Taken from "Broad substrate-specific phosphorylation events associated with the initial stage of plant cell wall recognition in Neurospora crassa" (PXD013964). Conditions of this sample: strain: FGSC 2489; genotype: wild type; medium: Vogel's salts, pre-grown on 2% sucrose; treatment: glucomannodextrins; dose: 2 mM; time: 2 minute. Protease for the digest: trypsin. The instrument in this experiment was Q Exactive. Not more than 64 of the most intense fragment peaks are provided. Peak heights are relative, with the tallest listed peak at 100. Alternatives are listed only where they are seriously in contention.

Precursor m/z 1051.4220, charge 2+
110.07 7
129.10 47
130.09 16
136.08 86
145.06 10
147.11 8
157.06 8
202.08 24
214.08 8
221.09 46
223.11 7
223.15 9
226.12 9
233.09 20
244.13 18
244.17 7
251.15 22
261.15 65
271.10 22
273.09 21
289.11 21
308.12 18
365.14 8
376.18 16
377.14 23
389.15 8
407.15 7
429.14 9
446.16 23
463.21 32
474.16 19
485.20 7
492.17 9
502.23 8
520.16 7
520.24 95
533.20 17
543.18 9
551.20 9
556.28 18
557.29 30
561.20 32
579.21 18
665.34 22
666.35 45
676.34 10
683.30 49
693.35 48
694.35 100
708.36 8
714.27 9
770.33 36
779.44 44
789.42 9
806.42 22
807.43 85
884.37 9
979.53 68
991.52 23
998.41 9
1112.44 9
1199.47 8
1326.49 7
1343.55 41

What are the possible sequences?
1. YGSSNSYGSSNNNSYGSDNK, very strong

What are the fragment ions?
y_1 147.11
y_2 261.15
y_3 376.18
y_4 463.21
y_5 520.24
y_6 683.30
y_7 770.33
y_8 884.37
y_9 998.41
y_10 1112.44
y_11 1199.47
y_13 1343.55
b_2 221.09
b_3 308.12
y_1-H2O 129.10
y_1-NH3 130.09
y_2-NH3 244.13
y_5-H2O 502.23
b_4-H2O 377.14
b_5-NH3 492.17
b_6-NH3 579.21
SSN-H2O internal 271.10
SSN internal 289.11
NSY internal 365.14
immonium Y 136.08